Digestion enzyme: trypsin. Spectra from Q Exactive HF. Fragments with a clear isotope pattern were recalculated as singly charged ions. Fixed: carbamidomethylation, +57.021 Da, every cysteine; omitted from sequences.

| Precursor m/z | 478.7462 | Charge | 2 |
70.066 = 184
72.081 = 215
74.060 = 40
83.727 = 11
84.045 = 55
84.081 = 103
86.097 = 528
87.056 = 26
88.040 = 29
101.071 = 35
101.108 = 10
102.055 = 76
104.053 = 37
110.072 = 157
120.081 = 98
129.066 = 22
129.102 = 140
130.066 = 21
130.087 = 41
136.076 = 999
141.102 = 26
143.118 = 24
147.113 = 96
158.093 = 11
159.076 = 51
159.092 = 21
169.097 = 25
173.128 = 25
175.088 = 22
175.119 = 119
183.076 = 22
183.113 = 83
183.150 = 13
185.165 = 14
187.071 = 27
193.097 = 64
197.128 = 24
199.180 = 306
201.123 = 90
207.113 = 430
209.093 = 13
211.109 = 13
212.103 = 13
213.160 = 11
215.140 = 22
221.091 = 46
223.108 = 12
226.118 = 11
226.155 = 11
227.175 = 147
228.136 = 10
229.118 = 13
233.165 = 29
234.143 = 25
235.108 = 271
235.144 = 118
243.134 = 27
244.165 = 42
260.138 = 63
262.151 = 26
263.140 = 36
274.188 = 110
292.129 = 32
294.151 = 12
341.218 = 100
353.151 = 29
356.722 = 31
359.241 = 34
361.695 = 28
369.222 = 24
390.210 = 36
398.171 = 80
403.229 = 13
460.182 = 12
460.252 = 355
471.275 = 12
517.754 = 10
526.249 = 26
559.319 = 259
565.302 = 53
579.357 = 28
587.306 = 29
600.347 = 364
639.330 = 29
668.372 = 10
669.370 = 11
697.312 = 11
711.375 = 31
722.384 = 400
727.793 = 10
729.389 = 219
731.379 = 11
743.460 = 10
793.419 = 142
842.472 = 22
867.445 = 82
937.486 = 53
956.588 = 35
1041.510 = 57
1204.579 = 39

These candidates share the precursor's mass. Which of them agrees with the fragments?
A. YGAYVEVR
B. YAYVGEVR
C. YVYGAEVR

B = YAYVGEVR. b and y ion matches: 6 for A, 10 for B and 5 for C.

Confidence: firm
Matched peaks:
- 72.08: V immonium
- 84.05: E-H2O immonium
- 102.06: E immonium
- 136.08: Y immonium
- 158.09: y(1)-NH3
- 159.08: internal-GE-CO
- 175.12: y(1)
- 187.07: internal-GE
- 201.12: internal-EV-CO
- 207.11: a(2)
- 211.11: internal-EV-H2O
- 229.12: internal-EV
- 235.11: b(2)
- 235.14: internal-YV-CO
- 263.14: internal-YV
- 274.19: y(2)
- 361.70: y(6)(2+)
- 398.17: b(3)
- 403.23: y(3)
- 460.25: y(4)
- 559.32: y(5)
- 722.38: y(6)
- 793.42: y(7)